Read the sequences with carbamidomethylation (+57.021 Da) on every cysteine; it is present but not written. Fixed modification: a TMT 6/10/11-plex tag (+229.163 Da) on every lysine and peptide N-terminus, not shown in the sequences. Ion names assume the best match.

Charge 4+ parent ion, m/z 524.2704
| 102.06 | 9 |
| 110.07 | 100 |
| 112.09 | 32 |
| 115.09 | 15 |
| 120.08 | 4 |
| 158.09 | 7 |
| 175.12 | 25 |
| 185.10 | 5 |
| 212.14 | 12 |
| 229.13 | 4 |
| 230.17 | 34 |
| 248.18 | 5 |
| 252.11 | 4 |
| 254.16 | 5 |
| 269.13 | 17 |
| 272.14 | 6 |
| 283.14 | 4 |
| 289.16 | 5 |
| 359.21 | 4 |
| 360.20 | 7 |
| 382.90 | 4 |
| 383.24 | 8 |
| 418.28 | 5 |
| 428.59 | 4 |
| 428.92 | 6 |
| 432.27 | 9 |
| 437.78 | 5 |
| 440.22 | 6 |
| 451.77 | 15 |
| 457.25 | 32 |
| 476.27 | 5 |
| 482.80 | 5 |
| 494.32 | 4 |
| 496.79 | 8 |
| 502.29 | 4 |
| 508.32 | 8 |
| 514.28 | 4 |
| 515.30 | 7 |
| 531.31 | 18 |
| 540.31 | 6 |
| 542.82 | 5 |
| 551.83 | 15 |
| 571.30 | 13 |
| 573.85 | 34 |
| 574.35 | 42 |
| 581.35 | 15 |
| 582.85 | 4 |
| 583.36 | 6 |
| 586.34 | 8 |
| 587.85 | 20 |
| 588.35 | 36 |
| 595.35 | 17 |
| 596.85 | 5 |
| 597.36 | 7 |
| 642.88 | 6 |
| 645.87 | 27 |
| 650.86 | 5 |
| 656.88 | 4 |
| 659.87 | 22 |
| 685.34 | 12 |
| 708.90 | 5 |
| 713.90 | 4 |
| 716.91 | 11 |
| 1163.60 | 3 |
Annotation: {"y1 +R": 175.12, "y2 +N": 289.16, "y3 +A": 360.20, "y4 +P": 457.25, "y4(2+)": 229.13, "y5 +N": 571.30, "y6 +N": 685.34, "b1 +E": 359.21, "b3(2+) +FK": 432.27, "b4(2+) +E": 496.79, "y1-NH3": 158.09, "y2-NH3": 272.14, "y4-NH3": 440.22, "b5-H3PO4(2+)": 531.31, "b6-H3PO4(2+)": 587.85, "internal NPA": 283.14, "Imm-E": 102.06, "Imm-H": 110.07, "Imm-R-NH3": 112.09, "Imm-F": 120.08, "tag ion": 230.17}
Best hit: EFKES(ph)LHNNPANR (0.99)
PTMs: phosphorylation on S5; Calculated mass: 2093.0461 Da; Mass error: +3.1 ppm; Matched intensity: 45%; Bond coverage: 9 of 12; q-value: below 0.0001; Protein: Voltage-dependent calcium channel gamma-3 subunit (Cacng3, Q9JJV5); Protein positions: 298-310; Species: Mus musculus

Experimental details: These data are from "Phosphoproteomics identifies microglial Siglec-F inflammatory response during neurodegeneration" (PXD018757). The sample is from Mus musculus. Conditions of this sample: method: TMT labelled, phosphopeptide enrichment, LC-MS/MS. Digested with trypsin. How were the ions fragmented? By HCD.